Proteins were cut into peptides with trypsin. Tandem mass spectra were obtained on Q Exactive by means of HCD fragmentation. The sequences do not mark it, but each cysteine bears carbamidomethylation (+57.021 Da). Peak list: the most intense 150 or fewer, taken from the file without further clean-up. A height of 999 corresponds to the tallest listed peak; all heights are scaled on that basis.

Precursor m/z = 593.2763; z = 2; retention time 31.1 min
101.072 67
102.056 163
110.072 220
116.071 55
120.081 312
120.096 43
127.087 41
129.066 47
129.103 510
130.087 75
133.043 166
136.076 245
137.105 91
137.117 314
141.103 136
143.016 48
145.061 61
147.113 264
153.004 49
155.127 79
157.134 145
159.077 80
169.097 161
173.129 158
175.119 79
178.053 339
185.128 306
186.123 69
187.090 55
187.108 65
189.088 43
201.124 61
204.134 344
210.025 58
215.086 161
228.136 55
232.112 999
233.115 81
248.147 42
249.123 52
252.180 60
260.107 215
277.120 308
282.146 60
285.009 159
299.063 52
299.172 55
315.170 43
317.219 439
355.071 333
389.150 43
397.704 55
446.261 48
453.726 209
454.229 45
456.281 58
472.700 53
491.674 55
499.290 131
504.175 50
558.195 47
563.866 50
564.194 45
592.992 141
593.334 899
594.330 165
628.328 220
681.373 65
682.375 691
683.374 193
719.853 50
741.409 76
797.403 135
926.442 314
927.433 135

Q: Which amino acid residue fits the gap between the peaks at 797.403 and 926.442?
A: A gap of 129.039 fits glutamate (E), residue mass 129.043.

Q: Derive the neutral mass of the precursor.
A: 1184.538 Da. Working: subtract the proton mass 1.00728 from the m/z, then multiply by 2.

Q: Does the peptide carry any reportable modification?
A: Yes, the peptide carries a heavy SILAC label on R10.

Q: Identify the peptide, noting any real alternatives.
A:
  CVEDPETGLR(+10.01)	confident

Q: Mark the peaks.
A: 102.056 Imm-E, 133.043 a(1), 185.128 y(1), 232.112 a(2), 233.115 a(2) M+1, 260.107 b(2), 389.150 b(3), 456.281 y(4), 504.175 b(4), 682.375 y(6), 683.374 y(6) M+1, 797.403 y(7), 926.442 y(8)

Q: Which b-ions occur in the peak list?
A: b2, b3 and b4.

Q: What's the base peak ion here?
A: The peak at m/z 232.112 is a(2): the first 2 residues (CV), charge 1+, minus CO.

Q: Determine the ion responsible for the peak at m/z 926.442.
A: m/z 926.442 is identified as y(8), representing the last 8 residues (EDPETGLR), charge 1+.